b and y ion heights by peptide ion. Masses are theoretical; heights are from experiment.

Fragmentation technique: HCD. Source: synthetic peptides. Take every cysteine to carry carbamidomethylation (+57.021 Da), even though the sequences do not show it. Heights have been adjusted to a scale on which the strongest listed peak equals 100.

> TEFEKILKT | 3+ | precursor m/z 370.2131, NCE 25
BEGIN PEAKS
120.066 : 20 <y1>
231.098 : 31 <b2>
237.668 : 3 <y4^2>
248.160 : 18 <y2>
301.715 : 6 <y5^2>
361.245 : 18 <y3>
366.237 : 6 <y6^2>
378.166 : 4 <b3>
439.771 : 100 <y7^2>
474.329 : 10 <y4>
495.287 : 62 <b8^2>
504.292 : 53 <y8^2>
507.209 : 4 <b4>
602.424 : 18 <y5>
635.304 : 1 <b5>
731.466 : 13 <y6>
748.388 : 2 <b6>
861.472 : 1 <b7>
878.535 : 1 <y7>
END PEAKS

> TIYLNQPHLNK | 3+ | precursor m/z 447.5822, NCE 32
BEGIN PEAKS
131.081 : 1 <y2^2>
147.113 : 28 <y1>
215.139 : 37 <b2>
261.156 : 30 <y2>
374.240 : 19 <y3>
378.202 : 2 <b3>
425.730 : 9 <y7^2>
482.272 : 11 <y8^2>
511.299 : 16 <y4>
563.804 : 11 <y9^2>
605.329 : 2 <b5>
608.352 : 100 <y5>
736.410 : 5 <y6>
850.453 : 60 <y7>
963.537 : 13 <y8>
END PEAKS

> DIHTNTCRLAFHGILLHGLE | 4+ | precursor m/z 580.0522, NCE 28
BEGIN PEAKS
148.060 : 63 <y1>
229.118 : 12 <b2>
261.145 : 10 <y2>
318.166 : 4 <y3>
366.177 : 10 <b3>
455.225 : 4 <y4>
467.225 : 15 <b4>
489.570 : 12 <b12^3>
494.782 : 4 <y9^2>
508.577 : 16 <b13^3>
546.272 : 14 <b14^3>
556.269 : 5 <b9^2>
568.309 : 12 <y5>
568.317 : 12 <y10^2>
579.647 : 100 <y15^3>
583.967 : 9 <b15^3>
591.788 : 7 <b10^2>
651.344 : 26 <y17^3>
665.322 : 14 <b11^2>
667.348 : 9 <b17^3>
681.393 : 13 <y6>
686.355 : 35 <b18^3>
697.030 : 39 <y18^3>
724.049 : 26 <b19^3>
851.499 : 10 <y8>
END PEAKS

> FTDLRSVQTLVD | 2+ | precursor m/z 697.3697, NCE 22
BEGIN PEAKS
134.045 : 2 <y1>
233.113 : 48 <y2>
249.123 : 4 <b2>
346.197 : 6 <y3>
364.150 : 4 <b3>
447.245 : 6 <y4>
474.251 : 6 <b8^2>
524.775 : 48 <b9^2>
575.304 : 4 <y5>
581.317 : 100 <b10^2>
630.851 : 71 <b11^2>
633.336 : 5 <b5>
819.436 : 9 <b7>
917.505 : 3 <y8>
947.495 : 20 <b8>
1048.542 : 27 <b9>
1145.616 : 3 <y10>
1161.626 : 62 <b10>
END PEAKS